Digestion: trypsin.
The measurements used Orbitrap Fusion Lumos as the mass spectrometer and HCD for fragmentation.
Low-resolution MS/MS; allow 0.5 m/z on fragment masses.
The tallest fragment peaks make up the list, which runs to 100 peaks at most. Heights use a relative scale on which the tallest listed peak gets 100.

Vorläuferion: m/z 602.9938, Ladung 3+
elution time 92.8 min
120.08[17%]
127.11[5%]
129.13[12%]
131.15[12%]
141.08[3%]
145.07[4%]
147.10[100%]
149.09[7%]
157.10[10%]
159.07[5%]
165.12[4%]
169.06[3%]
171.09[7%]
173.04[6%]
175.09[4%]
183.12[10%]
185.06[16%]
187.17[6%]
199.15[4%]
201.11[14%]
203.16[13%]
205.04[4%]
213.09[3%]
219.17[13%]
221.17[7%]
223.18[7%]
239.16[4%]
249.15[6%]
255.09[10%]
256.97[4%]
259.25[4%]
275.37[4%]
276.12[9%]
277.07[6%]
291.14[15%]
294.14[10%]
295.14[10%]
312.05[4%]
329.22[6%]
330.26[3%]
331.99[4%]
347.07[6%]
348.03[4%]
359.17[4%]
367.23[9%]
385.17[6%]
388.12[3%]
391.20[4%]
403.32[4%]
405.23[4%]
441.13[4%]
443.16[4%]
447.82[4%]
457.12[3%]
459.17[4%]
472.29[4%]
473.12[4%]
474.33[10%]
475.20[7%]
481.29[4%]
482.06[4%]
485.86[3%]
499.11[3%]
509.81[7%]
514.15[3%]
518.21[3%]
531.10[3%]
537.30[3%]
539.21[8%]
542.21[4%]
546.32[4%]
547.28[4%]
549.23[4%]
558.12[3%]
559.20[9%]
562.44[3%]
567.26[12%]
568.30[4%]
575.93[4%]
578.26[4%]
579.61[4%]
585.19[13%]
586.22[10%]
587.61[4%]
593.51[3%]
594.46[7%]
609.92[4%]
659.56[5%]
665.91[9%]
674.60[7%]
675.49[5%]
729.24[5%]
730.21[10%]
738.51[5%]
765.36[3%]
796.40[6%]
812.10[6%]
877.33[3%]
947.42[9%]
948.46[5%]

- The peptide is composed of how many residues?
  16 residues long.

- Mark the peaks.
  120.08 = imm F; 129.13 = y1-H2O; 147.10 = y1; 157.10 = a2; 185.06 = b2; 276.12 = y2-H2O; 294.14 = y2; 474.33 = y8++; 537.30 = y4; 559.20 = y10++; 947.42 = y8; 948.46 = y8 iso1

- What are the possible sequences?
  ALFQETVAPAIEKDFK, almost certain

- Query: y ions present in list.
  y1, y2, y4, y8 and y10.

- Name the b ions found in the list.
  b2.

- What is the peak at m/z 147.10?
  m/z: 147.10 | Ion: y1 | Description: the last residue (K), charge 1+

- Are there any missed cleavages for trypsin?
  1, after K13.